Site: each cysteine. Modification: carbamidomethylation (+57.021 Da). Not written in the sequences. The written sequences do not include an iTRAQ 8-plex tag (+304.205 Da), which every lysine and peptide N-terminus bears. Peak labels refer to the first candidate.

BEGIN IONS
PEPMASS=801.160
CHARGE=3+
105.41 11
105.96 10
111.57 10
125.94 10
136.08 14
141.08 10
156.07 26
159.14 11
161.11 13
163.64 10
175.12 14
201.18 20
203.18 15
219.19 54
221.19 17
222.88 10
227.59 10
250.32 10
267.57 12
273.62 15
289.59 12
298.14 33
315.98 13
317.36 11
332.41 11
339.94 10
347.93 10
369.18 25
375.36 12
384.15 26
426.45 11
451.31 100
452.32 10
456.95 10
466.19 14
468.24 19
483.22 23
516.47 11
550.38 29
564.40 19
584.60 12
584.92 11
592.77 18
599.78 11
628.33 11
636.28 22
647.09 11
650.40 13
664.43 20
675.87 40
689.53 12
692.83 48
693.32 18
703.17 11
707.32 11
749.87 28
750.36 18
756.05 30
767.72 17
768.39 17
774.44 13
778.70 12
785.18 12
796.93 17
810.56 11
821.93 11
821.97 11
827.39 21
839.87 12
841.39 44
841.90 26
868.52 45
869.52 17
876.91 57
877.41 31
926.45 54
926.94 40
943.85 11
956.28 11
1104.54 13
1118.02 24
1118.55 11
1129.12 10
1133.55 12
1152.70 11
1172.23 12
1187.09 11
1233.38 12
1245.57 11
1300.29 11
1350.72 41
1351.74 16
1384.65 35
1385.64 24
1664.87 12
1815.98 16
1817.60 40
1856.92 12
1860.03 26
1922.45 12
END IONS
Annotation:
451.31,y1 +K
550.38,y2 +V
1384.65,y6
692.83,y6^2
650.40,b3 +M[Oxidation]PT
877.41,b9^2
926.45,b10^2 +V
1385.64,y6 M+1
Rank 1: M[Oxidation]PTPNRRKFVVK
How sure: 0.98
Other candidates: none close
PTMs: oxidation on M1; Measured neutral mass: 2400.458 Da

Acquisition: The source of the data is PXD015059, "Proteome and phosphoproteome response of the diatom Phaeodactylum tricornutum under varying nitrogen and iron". The material is from Phaeodactylum tricornutum. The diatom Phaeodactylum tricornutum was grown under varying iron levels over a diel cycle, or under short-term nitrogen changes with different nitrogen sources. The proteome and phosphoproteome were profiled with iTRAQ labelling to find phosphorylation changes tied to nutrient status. Conditions of this sample: material: cells; fraction: fraction 3. Instrument for these spectra: LTQ Orbitrap Velos. MS2 resolution: low (0.5 m/z tolerance).